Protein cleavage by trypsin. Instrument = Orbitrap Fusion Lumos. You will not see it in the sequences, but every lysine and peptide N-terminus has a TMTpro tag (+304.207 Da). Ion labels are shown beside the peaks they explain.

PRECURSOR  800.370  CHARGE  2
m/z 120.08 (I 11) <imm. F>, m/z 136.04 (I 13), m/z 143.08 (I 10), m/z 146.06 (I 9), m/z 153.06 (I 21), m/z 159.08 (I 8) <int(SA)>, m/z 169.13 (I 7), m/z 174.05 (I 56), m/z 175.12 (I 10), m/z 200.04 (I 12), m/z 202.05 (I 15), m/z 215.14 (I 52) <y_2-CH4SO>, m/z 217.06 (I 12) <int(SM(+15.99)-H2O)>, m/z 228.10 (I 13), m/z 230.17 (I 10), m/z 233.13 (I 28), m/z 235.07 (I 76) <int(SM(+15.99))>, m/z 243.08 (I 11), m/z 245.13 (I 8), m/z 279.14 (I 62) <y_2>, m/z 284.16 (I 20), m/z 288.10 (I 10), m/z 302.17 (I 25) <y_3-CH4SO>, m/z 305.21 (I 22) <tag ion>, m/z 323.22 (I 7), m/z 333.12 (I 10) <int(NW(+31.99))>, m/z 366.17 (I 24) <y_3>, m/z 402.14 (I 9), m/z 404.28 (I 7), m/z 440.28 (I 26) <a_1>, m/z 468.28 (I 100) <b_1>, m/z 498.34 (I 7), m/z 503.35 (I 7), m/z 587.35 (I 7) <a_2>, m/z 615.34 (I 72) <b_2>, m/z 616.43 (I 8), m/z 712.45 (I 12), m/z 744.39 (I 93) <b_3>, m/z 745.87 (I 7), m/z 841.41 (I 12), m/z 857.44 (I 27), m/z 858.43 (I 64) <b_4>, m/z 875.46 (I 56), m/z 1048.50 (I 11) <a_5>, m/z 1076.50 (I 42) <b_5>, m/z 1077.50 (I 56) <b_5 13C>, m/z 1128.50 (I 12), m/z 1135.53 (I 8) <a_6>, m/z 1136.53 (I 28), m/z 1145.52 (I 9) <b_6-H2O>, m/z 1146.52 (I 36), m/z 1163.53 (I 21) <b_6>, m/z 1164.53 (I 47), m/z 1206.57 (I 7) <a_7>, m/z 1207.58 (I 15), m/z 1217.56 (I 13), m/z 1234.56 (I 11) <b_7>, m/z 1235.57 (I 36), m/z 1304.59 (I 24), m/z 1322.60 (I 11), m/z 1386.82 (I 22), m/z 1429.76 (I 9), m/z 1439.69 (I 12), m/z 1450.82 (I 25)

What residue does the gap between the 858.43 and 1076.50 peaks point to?
Gap 218.07: tryptophan (W) with dioxidation, residue mass 218.07.

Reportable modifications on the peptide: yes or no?
Yes, it is modified: dioxidation on W5 and oxidation on M9.

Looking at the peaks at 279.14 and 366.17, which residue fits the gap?
The residue mass of serine (S) is 87.03, which matches the gap of 87.03.

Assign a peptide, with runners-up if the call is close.
YFENW(+31.99)SASM(+15.99)I - 90%

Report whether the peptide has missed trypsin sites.
Missed sites: 0.

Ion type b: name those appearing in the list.
b1, b2, b3, b4, b5, b6 and b7.

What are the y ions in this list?
y2 and y3.

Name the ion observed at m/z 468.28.
Ion: b_1. m/z: 468.28. Corresponds to the first residue (Y), charge 1+.